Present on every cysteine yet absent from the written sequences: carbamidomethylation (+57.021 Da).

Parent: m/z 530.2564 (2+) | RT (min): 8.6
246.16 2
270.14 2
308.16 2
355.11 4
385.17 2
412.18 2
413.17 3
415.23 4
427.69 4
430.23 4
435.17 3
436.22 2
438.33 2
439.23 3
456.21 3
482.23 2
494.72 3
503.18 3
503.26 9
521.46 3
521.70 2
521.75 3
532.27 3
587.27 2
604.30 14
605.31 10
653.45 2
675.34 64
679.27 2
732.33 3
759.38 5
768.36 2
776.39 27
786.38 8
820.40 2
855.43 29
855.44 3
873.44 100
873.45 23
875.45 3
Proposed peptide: GEPTATEQAR (near certain)
Modified residues: none; Formula: C42H70N14O18; Calculated monoisotopic mass: 1058.4993 Da; Error: -0.9 ppm; Matched intensity: 70%; Bond coverage: 6 of 9; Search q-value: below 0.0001; Protein: PhoH-like protein (BruAb1_2128, Q57AB0); Organism: Brucella abortus; Order not shown by the fragments: G1-E2, E7-Q8, A9-R10
Fragment annotation: y_2 at 246.16; internal-PTA at 270.14; b_4 at 385.17; b_5 at 456.21; y_4 at 503.26; precursor-17^2 at 521.75; y_5-17 at 587.27; y_5 at 604.30; y_6 at 675.34; y_7 at 776.39; y_8-18 at 855.43; y_8 at 873.44

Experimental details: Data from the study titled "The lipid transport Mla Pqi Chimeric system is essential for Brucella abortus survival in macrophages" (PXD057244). Taxonomy: Brucella abortus. Sample conditions: material: cell lysate; extract: Strep-tag affinity pull-down of MpcA (MagStrep XT beads). The protease used was trypsin. Instrument | timsTOF Pro.